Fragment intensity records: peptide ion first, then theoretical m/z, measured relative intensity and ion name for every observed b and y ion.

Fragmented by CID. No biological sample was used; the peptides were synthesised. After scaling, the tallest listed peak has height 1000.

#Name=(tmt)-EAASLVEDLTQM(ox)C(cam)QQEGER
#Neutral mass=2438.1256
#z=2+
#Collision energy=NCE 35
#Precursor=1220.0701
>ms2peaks
  [359.21,70] [b1]
  [361.18,60] [y3]
  [430.25,100] [b2]
  [490.23,30] [y4]
  [501.29,170] [b3]
  [588.32,240] [b4]
  [618.28,60] [y5]
  [698.30,10] [y11 2+]
  [701.40,340] [b5]
  [746.34,50] [y6]
  [800.47,410] [b6]
  [869.87,90] [y14 2+]
  [906.37,180] [y7]
  [929.51,370] [b7]
  [1044.54,1000] [b8]
  [1053.41,130] [y8]
  [1157.63,350] [b9]
  [1181.47,130] [y9]
  [1258.67,160] [b10]
  [1282.52,180] [y10]
  [1386.73,160] [b11]
  [1395.60,470] [y11]
  [1510.63,200] [y12]
  [1533.77,50] [b12]
  [1639.67,180] [y13]
  [1693.80,30] [b13]
  [1738.74,140] [y14]
  [1821.86,30] [b14]
  [1851.82,40] [y15]
  [1938.85,50] [y16]
  [1949.91,30] [b15]

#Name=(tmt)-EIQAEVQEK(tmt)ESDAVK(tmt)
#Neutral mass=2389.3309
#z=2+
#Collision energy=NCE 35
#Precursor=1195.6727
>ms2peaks
  [359.21,120] [b1]
  [376.28,240] [y1]
  [472.30,160] [b2]
  [475.34,100] [y2]
  [546.38,920] [y3]
  [600.36,260] [b3]
  [617.87,20] [y7 2+]
  [661.41,70] [y4]
  [671.39,210] [b4]
  [682.40,20] [y8 2+]
  [746.42,20] [y9 2+]
  [748.44,210] [y5]
  [757.43,50] [b9 2+]
  [795.96,120] [y10 2+]
  [800.44,490] [b5]
  [821.96,90] [b10 2+]
  [860.48,70] [y11 2+]
  [865.47,50] [b11 2+]
  [877.48,150] [y6]
  [896.00,120] [y12 2+]
  [899.50,280] [b6]
  [922.99,1000] [b12 2+]
  [958.50,350] [b13 2+]
  [960.03,120] [y13 2+]
  [1008.04,380] [b14 2+]
  [1016.57,460] [y14 2+]
  [1027.56,180] [b7]
  [1156.60,280] [b8]
  [1234.74,300] [y7]
  [1363.78,170] [y8]
  [1491.84,160] [y9]
  [1513.86,120] [b9]
  [1590.91,210] [y10]
  [1642.91,180] [b10]
  [1719.95,80] [y11]
  [1729.94,40] [b11]
  [1790.99,120] [y12]
  [1844.96,680] [b12]
  [1916.00,70] [b13]
  [1919.05,50] [y13]

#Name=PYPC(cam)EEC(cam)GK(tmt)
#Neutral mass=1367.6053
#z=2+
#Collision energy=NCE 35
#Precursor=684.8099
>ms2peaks
  [376.28,20] [y1]
  [433.30,40] [y2]
  [506.23,20] [y6 2+]
  [554.75,1000] [y7 2+]
  [593.33,50] [y3]
  [636.28,70] [y8 2+]
  [647.25,20] [b5]
  [722.37,30] [y4]
  [851.41,40] [y5]
  [1011.44,10] [y6]
  [1108.50,60] [y7]